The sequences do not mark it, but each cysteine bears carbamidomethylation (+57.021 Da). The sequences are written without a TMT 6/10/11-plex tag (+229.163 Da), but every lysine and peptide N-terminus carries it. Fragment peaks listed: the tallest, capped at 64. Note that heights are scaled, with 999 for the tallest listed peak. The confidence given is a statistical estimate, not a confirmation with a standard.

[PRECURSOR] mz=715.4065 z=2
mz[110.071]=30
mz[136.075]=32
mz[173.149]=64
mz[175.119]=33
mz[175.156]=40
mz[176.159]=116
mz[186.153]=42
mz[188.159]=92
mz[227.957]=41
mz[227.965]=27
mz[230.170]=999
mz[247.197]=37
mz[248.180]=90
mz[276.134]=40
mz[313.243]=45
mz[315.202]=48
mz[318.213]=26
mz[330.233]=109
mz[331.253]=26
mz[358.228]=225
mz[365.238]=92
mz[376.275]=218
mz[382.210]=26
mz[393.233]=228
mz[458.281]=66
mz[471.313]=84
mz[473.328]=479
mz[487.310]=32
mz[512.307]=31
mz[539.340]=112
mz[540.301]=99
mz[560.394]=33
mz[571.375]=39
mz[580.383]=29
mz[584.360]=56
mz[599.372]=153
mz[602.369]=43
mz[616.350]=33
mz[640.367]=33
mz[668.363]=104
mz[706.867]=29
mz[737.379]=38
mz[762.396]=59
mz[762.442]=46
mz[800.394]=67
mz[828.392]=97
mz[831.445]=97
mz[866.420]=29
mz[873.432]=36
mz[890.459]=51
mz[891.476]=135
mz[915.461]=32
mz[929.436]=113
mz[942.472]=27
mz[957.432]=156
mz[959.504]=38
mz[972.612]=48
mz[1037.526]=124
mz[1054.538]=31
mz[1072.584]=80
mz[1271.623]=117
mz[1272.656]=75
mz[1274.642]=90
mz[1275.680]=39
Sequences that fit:
1. QLQYEYK: confident, 99%
Modifications: only the fixed ones; Molecular formula: C61[13C]8H106N12[15N]2O18; Calculated monoisotopic mass: 1428.8019 Da; Bond coverage: 6 of 6; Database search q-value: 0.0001; Species: Drosophila melanogaster
Annotation:
230.170  intact tag
358.228  b(1)
376.275  y(1)
599.372  b(3)
891.476  b(5)
539.340  y(2)
330.233  a(1)
831.445  y(4)
471.313  b(2)
1072.584  y(6)
762.442  b(4)
571.375  a(3)
959.504  y(5)
136.075  imm. Y
1054.538  b(6)
942.472  y(5)-NH3

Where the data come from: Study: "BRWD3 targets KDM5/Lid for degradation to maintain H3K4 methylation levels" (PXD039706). Organism: Drosophila melanogaster. Sample details: material: embryos; time: 18-24 h after egg laying; extract: anti-HA immunoprecipitation; mixed conditions: BRWD3-HA IP and Oregon-R control IP, 3 replicates each. The protease here was trypsin. Acquisition details: instrument Orbitrap Fusion, fragmentation HCD.